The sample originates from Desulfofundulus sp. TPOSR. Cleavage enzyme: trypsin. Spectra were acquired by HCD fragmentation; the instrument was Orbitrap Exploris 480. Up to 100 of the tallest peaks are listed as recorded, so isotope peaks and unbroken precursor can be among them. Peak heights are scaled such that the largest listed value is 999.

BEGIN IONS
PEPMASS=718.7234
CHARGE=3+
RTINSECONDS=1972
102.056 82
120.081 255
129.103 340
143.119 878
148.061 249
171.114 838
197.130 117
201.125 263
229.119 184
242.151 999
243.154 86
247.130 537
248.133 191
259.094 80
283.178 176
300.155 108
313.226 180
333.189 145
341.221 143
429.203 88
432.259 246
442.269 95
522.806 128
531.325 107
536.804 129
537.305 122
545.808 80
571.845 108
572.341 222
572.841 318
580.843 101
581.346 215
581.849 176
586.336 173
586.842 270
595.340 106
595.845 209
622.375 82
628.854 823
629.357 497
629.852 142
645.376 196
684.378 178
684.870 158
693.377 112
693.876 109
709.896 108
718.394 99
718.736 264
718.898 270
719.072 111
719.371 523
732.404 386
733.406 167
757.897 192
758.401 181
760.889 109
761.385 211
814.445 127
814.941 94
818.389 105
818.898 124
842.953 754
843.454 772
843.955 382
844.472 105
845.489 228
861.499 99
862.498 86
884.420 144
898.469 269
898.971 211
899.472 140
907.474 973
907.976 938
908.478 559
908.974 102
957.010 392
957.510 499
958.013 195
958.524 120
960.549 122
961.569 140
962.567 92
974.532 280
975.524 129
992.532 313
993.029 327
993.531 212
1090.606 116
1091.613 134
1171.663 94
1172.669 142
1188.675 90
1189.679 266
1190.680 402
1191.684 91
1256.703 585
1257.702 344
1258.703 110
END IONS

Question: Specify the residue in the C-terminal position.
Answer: Arginine (R)

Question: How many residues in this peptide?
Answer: It has 21 residues.

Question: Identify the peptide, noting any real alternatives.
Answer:
1. GLAVEGLEEPGKEISNVVTGR [confident, 99%]

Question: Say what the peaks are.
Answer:
- 333.189: y3
- 432.259: y4
- 531.325: y5
- 645.376: y6
- 732.404: y7
- 845.489: y8
- 974.532: y9
- 1256.703: y12
- 628.854: y12^2
- 693.377: y13^2
- 757.897: y14^2
- 814.445: y15^2
- 842.953: y16^2
- 907.474: y17^2
- 957.010: y18^2
- 992.532: y19^2
- 171.114: b2
- 242.151: b3
- 341.221: b4
- 684.378: y13-18^2
- 684.870: y13-17^2
- 143.119: a2
- 313.226: a4
- 201.125: int(IS)
- 229.119: int(VE)
- 259.094: int(EE)
- 283.178: int(PGK)
- 300.155: int(AVE)
- 429.203: int(EGLE)
- 102.056: imm. E
- 243.154: b3 13C
- 629.357: y12^2 13C
- 693.876: y13^2 13C
- 733.406: y7 13C
- 758.401: y14^2 13C
- 814.941: y15^2 13C
- 843.454: y16^2 13C
- 843.955: y16^2 13C2
- 907.976: y17^2 13C
- 908.478: y17^2 13C2
- 908.974: y17^2 13C3
- 957.510: y18^2 13C
- 958.013: y18^2 13C2
- 993.029: y19^2 13C
- 993.531: y19^2 13C2
- 1257.702: y12 13C
- 1258.703: y12 13C2

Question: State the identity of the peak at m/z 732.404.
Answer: The ion y7 accounts for m/z 732.404: the last 7 residues (SNVVTGR), charge 1+.